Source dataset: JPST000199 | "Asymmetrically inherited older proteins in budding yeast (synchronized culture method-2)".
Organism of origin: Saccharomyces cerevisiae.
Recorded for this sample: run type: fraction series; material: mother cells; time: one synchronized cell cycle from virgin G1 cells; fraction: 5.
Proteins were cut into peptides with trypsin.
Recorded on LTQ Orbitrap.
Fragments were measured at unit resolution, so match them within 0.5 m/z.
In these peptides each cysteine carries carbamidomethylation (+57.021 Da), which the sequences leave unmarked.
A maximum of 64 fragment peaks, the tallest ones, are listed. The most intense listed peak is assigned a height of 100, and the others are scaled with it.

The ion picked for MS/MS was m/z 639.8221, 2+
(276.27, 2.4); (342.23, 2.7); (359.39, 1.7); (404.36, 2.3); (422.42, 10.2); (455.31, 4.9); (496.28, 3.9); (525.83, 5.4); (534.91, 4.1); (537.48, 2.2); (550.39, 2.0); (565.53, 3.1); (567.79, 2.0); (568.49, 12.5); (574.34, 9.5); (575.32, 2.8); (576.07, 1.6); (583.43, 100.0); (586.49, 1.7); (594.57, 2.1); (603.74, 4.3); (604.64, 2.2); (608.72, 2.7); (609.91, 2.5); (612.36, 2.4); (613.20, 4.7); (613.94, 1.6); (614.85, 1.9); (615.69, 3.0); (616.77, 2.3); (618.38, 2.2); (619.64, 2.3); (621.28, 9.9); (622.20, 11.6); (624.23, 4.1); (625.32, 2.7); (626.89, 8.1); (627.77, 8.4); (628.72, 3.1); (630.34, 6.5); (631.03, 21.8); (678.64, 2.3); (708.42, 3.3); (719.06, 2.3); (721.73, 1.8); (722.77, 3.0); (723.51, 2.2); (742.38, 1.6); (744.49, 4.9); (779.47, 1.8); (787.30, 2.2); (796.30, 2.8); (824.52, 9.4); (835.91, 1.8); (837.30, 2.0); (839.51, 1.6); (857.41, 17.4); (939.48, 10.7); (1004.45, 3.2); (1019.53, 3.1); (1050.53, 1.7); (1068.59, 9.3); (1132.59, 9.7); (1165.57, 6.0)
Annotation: {"422.42": "y3 +FKK", "537.48": "y4 +D", "723.51": "y5 +W", "824.52": "y6 +T", "939.48": "y7 +D", "1068.59": "y8 +E", "534.91": "y8^2+", "1165.57": "y9 +P", "583.43": "y9^2+", "455.31": "b4", "742.38": "b6 +TW", "857.41": "b7 +D", "1004.45": "b8 +F", "1132.59": "b9 +K", "404.36": "y3-H2O", "1050.53": "y8-H2O", "574.34": "y9-H2O^2+", "631.03": "precursor-H2O^2+"}
First choice: IPEDTWDFKK
Probability: 99%
Modified residues: none
Formula: C60H87N13O18
Theoretical neutral mass: 1277.6292 Da
Share of listed intensity explained: 58%
Bond coverage: 9 of 9
Protein's organism: Saccharomyces cerevisiae
Neutral mass: 1277.630 Da
Residues the ladder does not order: none